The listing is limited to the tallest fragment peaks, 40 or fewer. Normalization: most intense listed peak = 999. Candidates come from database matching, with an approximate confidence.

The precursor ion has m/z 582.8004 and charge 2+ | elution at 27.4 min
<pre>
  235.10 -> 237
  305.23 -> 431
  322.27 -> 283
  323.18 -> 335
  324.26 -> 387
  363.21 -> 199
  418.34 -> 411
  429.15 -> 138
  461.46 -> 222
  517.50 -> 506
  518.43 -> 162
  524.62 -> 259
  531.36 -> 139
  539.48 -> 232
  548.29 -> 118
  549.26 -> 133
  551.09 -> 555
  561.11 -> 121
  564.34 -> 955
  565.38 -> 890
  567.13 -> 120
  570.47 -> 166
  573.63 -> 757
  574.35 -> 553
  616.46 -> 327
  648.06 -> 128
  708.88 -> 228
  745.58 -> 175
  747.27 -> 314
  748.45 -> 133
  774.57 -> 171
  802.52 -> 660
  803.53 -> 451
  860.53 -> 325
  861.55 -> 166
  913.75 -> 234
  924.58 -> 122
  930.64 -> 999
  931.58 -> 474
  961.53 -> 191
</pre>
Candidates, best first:
1) SM[+15.9949]QGEVVITGK [0.99]
Formula: C48H85N13O18S
Monoisotopic mass: 1163.5856 Da
Share of listed intensity explained: 51%
Measured neutral mass: 1163.586 Da
Residues the ladder does not order: G10-K11
Fragment ions: 305.23 is y3 | 418.34 is y4 | 517.50 is y5 | 616.46 is y6 | 745.58 is y7 | 802.52 is y8 | 930.64 is y9 | 539.48 is y10++ | 235.10 is b2 | 363.21 is b3 | 549.26 is b5 | 747.27 is b7 | 860.53 is b8 | 961.53 is b9 | 573.63 is precursor-H2O++ | 518.43 is y5 isotope | 748.45 is b7 isotope | 861.55 is b8 isotope | 931.58 is y9 isotope

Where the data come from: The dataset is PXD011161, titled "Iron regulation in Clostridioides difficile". The sample material stems from Clostridioides difficile 050-P50-2011. The study examines how Clostridioides difficile adapts to iron limitation and what role the ferric uptake regulator Fur plays, using transcriptomics, proteomics and metabolomics. Wild type and a fur mutant were grown in minimal medium with low (0.2 µM) or high (15 µM) iron and harvested in exponential phase. Recorded for this sample: material: cells (cytoplasmic proteome); genotype: wild type; treatment: high iron; dose: 15 µM iron; time: exponential growth phase; medium: Clostridium difficile minimal medium (CDMM). The peptides come from proteins digested with trypsin. The instrument was LTQ Orbitrap Elite, and the fragmentation method was CID. The fragment scans are low resolution (about ±0.5 m/z).